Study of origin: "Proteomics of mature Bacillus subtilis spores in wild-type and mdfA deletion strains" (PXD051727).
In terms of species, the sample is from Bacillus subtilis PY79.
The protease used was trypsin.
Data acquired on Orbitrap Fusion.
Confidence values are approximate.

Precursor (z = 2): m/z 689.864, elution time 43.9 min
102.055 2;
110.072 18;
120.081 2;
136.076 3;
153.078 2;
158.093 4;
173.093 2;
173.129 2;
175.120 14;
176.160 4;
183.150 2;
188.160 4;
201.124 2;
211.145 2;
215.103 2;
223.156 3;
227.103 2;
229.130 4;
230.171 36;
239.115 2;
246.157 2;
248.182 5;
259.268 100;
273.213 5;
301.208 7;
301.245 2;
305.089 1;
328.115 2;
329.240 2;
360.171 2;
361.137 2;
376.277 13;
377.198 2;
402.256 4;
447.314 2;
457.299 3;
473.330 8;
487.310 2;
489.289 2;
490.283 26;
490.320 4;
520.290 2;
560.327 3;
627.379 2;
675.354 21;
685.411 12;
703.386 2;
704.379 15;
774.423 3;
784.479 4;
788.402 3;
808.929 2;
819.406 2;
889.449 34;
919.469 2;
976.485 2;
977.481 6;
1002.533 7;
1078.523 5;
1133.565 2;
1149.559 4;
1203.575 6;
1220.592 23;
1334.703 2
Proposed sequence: (+229.16)-ATSADVDLMAR, 99%
Modifications: a TMT 6/10/11-plex tag on the N-terminus | Calculated monoisotopic mass: 1377.7125 Da | Cleavages seen: 10 of 10 | Protein match: Cell wall hydrolase CwlJ (cwlJ, P42249) | Taxon: Bacillus subtilis | Neutral mass: 1377.713 Da | Order not fixed by the main ion series: none
Assigned peaks: y1-NH3+ 158.093 | y1+ 175.120 | y2-NH3+ 229.130 | cleaved tag 230.171 | y2+ 246.157 | a1+ 273.213 | b1+ 301.208 | y3-NH3+ 360.171 | y3+ 377.198 | b2+ 402.256 | b3+ 489.289 | y4+ 490.283 | b4+ 560.327 | b5+ 675.354 | y6+ 704.379 | b6+ 774.423 | y7+ 819.406 | b7+ 889.449 | y9+ 977.481 | b8+ 1002.533 | y10+ 1078.523 | b9+ 1133.565